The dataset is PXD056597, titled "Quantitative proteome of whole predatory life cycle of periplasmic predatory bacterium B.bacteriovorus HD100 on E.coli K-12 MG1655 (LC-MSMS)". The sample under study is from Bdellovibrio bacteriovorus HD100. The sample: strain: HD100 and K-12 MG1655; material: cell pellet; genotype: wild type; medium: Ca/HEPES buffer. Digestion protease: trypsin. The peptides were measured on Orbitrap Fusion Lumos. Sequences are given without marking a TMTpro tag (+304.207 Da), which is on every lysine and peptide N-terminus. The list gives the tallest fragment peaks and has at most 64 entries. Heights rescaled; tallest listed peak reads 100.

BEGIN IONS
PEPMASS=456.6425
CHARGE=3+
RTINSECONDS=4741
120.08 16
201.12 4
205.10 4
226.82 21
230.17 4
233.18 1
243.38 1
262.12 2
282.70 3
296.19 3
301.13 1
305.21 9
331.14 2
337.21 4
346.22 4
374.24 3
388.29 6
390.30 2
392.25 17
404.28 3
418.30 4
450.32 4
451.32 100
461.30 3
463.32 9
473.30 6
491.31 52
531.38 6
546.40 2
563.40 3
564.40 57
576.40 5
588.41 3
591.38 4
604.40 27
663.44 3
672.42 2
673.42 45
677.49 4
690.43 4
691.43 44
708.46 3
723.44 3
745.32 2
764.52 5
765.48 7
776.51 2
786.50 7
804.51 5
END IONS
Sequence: SVLSLIK (60%); alternatively SVISILK (35%)
Annotation (top candidate):
m/z 451.32: y1
m/z 564.40: y2
m/z 491.31: b2
m/z 673.42: b4-H2O
m/z 691.43: b4
m/z 604.40: b3
m/z 392.25: b1
m/z 463.32: a2
m/z 305.21: whole tag
m/z 786.50: b5-H2O
m/z 473.30: b2-H2O
m/z 804.51: b5
m/z 764.52: y4
m/z 576.40: a3
m/z 677.49: y3
m/z 201.12: internal LS
m/z 663.44: a4
m/z 282.70: y2 2+
m/z 776.51: a5
m/z 546.40: y2-H2O